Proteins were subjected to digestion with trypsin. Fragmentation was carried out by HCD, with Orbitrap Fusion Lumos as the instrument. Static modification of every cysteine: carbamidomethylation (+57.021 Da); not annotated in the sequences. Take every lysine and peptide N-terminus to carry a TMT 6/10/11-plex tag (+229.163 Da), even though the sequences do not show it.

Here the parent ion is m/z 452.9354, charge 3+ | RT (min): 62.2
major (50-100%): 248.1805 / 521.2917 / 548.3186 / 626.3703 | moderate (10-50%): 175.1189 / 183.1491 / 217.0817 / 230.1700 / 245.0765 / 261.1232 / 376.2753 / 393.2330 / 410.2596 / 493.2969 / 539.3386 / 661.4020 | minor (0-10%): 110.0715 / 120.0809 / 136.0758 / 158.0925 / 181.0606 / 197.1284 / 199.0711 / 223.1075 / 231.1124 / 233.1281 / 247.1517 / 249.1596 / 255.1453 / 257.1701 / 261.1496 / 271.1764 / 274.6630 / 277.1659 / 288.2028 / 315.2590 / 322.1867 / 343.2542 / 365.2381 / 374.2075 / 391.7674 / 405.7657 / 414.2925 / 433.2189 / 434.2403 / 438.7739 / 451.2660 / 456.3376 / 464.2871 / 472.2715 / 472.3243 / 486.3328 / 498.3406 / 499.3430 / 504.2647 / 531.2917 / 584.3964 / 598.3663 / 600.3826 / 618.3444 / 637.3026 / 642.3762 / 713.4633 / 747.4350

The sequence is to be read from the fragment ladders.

Precursor at m/z 452.9354 and 3+, hence neutral mass 1355.784 Da.

Start at 19.018 (water plus a proton) and follow the y series from the C-terminus:
y1 376.2753: +357.2575 = K(+229.16)
y2 539.3386: +163.0633 = Y
y3 626.3703: +87.0317 = S
From the last y ion up to MH+: 730.42 = a gap, not read here

b series, N-terminal end first, starting from the mass of a proton (1.007):
b1 393.2330: +392.2257 = Y with the terminal +229.16
b2 521.2917: +128.0587 = Q
b3 618.3444: +97.0527 = P

The complement of y 626.3703 lies 113.08 from b 618.3444: L/I

The matched peptide reads YQPISYK and has a calculated mass of 1355.785 Da. Note that the steps do not separate L from I.

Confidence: 95%
Fragment ions: 136.0758 -> immonium Y, 230.1700 -> cleaved tag, 365.2381 -> a1, 376.2753 -> y1, 393.2330 -> b1, 493.2969 -> a2, 504.2647 -> b2-NH3, 521.2917 -> b2, 539.3386 -> y2, 618.3444 -> b3, 626.3703 -> y3